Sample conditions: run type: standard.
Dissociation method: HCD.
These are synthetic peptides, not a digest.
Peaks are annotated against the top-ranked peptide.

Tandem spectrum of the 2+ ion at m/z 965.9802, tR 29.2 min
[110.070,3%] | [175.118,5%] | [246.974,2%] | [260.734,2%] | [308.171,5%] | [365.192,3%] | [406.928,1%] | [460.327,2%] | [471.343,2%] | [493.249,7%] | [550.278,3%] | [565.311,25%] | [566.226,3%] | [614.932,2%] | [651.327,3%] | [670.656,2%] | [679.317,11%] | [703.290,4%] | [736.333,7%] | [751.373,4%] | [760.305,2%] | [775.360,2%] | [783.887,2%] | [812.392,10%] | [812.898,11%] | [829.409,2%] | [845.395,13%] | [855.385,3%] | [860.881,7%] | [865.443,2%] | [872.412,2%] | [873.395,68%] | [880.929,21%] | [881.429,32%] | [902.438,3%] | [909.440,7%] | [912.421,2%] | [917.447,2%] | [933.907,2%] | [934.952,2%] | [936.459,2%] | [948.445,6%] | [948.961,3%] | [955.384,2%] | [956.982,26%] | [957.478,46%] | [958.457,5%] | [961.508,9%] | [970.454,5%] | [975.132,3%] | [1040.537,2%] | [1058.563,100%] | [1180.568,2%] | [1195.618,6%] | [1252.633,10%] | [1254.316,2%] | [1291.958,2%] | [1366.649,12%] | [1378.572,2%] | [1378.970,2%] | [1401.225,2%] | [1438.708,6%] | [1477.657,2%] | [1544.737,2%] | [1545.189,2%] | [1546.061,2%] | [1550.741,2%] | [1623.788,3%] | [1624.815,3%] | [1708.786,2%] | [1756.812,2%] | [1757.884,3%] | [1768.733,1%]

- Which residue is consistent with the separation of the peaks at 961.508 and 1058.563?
  The separation is 97.055, consistent with proline (P) at residue mass 97.053.

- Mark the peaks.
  {"175.12": "y1 +R", "565.31": "y5", "751.37": "y7 +AD", "961.51": "y9 +PL", "1058.56": "y10 +P", "1195.62": "y11 +H", "1252.63": "y12 +G", "1438.71": "y14 +GE", "783.89": "y15++ +Q", "1623.79": "y16 +G", "812.39": "y16++", "880.93": "y17++ +H", "909.44": "y18++ +G", "308.17": "b3 +IGH", "365.19": "b4 +G", "493.25": "b5 +Q", "550.28": "b6 +G", "679.32": "b7 +E", "736.33": "b8 +G", "873.40": "b9 +H", "970.45": "b10 +P", "1180.57": "b12 +PL", "1366.65": "b14 +AD", "1756.81": "b18", "1040.54": "y10-H2O", "775.36": "y15-NH3++", "872.41": "y17-NH3++", "855.39": "b9-H2O", "845.40": "a9", "956.98": "parent-H2O++", "957.48": "parent-NH3++", "110.07": "imm(H)", "812.90": "y16++ 13C", "881.43": "y17++ 13C"}

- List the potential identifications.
  IGHGQGEGHPPLADFSGVR (almost certain)